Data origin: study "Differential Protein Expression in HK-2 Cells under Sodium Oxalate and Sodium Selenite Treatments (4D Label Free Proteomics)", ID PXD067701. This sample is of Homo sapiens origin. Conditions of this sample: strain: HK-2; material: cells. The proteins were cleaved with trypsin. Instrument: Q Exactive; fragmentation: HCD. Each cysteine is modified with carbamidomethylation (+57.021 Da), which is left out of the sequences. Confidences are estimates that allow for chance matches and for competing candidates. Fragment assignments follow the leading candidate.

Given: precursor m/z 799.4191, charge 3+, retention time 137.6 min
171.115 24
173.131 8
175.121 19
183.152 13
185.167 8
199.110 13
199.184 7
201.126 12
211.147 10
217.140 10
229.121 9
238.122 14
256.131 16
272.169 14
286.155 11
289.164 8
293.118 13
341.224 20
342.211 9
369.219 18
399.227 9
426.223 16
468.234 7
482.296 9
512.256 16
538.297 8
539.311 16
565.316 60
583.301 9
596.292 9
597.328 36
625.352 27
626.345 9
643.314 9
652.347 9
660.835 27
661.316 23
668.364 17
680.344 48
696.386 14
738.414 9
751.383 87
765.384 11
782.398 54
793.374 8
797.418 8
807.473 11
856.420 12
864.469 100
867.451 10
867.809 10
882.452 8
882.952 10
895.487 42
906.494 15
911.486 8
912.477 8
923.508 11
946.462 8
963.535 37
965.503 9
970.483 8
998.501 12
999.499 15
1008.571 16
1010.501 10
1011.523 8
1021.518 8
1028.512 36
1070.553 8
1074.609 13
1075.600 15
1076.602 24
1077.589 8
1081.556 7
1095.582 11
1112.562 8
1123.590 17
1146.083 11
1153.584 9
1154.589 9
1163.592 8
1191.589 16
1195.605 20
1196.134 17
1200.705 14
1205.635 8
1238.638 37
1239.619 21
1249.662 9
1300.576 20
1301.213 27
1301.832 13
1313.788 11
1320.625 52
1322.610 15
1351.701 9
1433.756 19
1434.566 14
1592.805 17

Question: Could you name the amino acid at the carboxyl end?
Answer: Arginine, i.e. R.

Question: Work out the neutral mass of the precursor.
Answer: 2395.235 Da, calculated as (m/z − 1.00728) × 3.

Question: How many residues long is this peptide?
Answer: It contains 21 residues.

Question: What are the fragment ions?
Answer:
- 171.12: b2+
- 175.12: y1+
- 399.23: internal-VLAD
- 565.32: y5+
- 583.30: b5+
- 596.29: b10++
- 680.34: y6+
- 696.39: b6+
- 751.38: y7+
- 856.42: b7+
- 864.47: y8+
- 963.54: y9+
- 1010.50: b9-H2O+
- 1028.51: b9+
- 1191.59: b10+
- 1320.63: b11+
- 1351.70: y12-NH3+

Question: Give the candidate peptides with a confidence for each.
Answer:
1. GLFQHICTAYELVLADGSFVR, probability 99%

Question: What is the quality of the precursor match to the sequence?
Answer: Since the calculated m/z is 799.4071, the error works out to +15.0 ppm.